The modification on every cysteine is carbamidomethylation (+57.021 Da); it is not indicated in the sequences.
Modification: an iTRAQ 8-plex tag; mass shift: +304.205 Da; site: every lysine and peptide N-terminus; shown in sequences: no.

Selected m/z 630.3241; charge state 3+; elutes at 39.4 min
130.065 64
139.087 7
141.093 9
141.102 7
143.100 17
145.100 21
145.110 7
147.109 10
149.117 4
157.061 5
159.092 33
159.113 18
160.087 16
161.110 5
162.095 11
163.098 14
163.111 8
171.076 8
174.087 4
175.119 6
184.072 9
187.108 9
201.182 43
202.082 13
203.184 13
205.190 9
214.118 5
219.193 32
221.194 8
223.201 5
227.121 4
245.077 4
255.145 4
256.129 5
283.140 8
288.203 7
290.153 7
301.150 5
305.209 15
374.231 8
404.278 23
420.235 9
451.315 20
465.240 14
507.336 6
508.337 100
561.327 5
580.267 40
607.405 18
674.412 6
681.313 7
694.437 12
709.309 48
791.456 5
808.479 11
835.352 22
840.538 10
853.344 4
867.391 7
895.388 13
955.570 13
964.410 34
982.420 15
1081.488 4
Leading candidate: CDEWSVNSVGK - 99%
Monoisotopic mass: 1887.9610 Da
Matched intensity: 50%
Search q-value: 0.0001
From protein: Serotransferrin (TF, P02787)
Protein positions: 374-384
Neutral mass: 1887.950 Da
Fragment matches:
451.315 y1 +K
508.337 y2 +G
607.405 y3 +V
694.437 y4 +S
808.479 y5 +N
465.240 b1 +C
580.267 b2 +D
709.309 b3 +E
895.388 b4 +W
982.420 b5 +S
1081.488 b6 +V
791.456 y5-NH3
964.410 b5-H2O
681.313 a3
867.391 a4
159.113 internal-SV-CO
174.087 internal-NS-CO
184.072 internal-NS-H2O
187.108 internal-SV
202.082 internal-NS
214.118 internal-VN
245.077 internal-DE
283.140 internal-SVN-H2O
301.150 internal-SVN
159.092 immonium W
305.209 intact tag

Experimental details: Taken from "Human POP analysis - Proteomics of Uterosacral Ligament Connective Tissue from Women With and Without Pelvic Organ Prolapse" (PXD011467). Taxon: Homo sapiens. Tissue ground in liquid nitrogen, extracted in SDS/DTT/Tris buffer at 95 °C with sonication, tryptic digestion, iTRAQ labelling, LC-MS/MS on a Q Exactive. Experimental condition: material: uterosacral ligament connective tissue. The protease used was trypsin. Tandem mass spectra were obtained on Q Exactive.